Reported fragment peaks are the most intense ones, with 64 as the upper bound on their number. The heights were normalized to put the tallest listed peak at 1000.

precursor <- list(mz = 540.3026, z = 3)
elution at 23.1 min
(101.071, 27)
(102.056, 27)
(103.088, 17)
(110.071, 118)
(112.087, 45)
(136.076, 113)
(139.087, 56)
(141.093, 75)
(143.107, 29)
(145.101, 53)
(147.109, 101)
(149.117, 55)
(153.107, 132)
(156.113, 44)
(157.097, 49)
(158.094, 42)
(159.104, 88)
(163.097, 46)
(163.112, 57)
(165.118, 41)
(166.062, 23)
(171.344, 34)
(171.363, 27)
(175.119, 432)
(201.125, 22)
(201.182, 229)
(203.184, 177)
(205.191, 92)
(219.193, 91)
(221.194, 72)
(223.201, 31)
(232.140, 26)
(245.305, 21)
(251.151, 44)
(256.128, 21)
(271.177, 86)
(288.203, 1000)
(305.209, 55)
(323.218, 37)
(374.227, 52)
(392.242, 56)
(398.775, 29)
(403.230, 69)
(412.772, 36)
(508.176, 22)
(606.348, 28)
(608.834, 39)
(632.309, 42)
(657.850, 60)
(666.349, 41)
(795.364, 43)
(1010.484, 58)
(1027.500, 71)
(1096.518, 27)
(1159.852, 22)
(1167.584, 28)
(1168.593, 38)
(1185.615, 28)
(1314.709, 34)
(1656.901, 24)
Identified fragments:
175.119,y1
288.203,y2
403.230,y3
632.309,y5
795.364,y6
392.242,b1
412.772,b2++
608.834,b5++
666.349,b6++
158.094,y1-NH3
271.177,y2-NH3
657.850,b6-NH3++
112.087,immonium R-NH3
136.076,immonium Y
Leading candidate: [+304.2054]-SK[+304.2054]YNDDIR
Confidence: 99%
PTMs: an iTRAQ 8-plex tag on the N-terminus and an iTRAQ 8-plex tag on K2
Theoretical neutral mass: 1617.8936 Da
Intensity explained: 46%
Bond coverage: 6 of 7
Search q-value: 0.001
Neutral mass: 1617.886 Da
Order not shown by the fragments: N4-D5

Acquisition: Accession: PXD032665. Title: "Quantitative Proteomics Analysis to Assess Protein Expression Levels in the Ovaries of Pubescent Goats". Species of origin: Capra hircus. Conditions of this sample: strain: Anhui white goat; material: ovary; itraq mix: prepubertal and pubertal ovaries. Enzymatic digestion was performed using trypsin. Instrument of acquisition: Q Exactive HF.